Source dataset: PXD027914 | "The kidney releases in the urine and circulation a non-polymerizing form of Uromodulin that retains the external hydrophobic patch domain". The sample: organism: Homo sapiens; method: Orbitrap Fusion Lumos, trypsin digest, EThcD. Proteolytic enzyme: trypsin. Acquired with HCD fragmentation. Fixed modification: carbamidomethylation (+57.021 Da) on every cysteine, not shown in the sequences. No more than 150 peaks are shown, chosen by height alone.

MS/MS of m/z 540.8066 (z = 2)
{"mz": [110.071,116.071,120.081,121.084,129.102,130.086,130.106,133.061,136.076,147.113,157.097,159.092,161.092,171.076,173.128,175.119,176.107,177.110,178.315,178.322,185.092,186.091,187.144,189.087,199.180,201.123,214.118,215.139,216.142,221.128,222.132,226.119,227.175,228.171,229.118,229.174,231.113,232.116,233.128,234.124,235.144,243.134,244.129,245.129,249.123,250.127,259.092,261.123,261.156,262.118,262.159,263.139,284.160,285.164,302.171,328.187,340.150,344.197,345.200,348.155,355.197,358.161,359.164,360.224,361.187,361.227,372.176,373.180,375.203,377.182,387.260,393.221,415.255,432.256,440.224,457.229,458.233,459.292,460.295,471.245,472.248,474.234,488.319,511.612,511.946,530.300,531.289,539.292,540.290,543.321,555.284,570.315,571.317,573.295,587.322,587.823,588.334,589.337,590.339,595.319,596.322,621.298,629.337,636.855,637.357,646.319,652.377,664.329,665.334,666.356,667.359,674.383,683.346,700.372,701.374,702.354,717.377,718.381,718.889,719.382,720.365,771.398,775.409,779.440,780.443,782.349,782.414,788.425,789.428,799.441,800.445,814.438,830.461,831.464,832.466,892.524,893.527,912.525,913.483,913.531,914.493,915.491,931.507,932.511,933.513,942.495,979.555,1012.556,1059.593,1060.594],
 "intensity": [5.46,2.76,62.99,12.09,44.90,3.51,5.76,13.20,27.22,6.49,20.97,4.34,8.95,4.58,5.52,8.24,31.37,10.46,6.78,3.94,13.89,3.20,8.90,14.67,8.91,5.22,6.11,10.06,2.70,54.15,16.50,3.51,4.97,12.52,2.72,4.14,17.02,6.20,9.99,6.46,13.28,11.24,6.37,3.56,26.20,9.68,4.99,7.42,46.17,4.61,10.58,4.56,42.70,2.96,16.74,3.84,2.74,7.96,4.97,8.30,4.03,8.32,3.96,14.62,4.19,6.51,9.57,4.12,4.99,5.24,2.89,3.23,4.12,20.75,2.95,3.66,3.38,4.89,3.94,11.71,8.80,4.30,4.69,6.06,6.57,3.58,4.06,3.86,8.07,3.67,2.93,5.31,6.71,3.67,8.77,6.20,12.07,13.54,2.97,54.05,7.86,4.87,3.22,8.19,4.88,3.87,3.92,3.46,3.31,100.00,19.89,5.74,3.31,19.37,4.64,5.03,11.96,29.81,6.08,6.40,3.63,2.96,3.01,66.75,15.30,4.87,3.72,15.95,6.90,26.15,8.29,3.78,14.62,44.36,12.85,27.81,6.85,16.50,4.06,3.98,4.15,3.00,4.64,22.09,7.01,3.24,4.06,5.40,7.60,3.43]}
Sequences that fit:
- TSLLAYGSLR	0.99
PTMs: none
Theoretical neutral mass: 1079.5975 Da
Error: +1.1 ppm
Explained intensity: 28%
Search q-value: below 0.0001
Fragment annotation:
m/z 136.076: Imm-Y
m/z 161.092: a2+
m/z 171.076: b2-H2O+
m/z 175.119: y1+
m/z 189.087: b2+
m/z 284.160: b3-H2O+
m/z 285.164: b3-H2O+ M+1
m/z 302.171: b3+
m/z 387.260: a4+
m/z 415.255: b4+
m/z 432.256: y4+
m/z 595.319: y5+
m/z 596.322: y5+ M+1
m/z 666.356: y6+
m/z 667.359: y6+ M+1
m/z 779.440: y7+
m/z 780.443: y7+ M+1
m/z 892.524: y8+
m/z 893.527: y8+ M+1
m/z 979.555: y9+
Probably co-isolated: FTLEEVVKN (2+, m/z 539.79): y1+ 133.061, b2+ 249.123, y2+ 261.156, y3+ 360.224, y4+ 459.292, y5+ 588.334, y6+ 717.377, y7+ 830.461, y8+ 931.507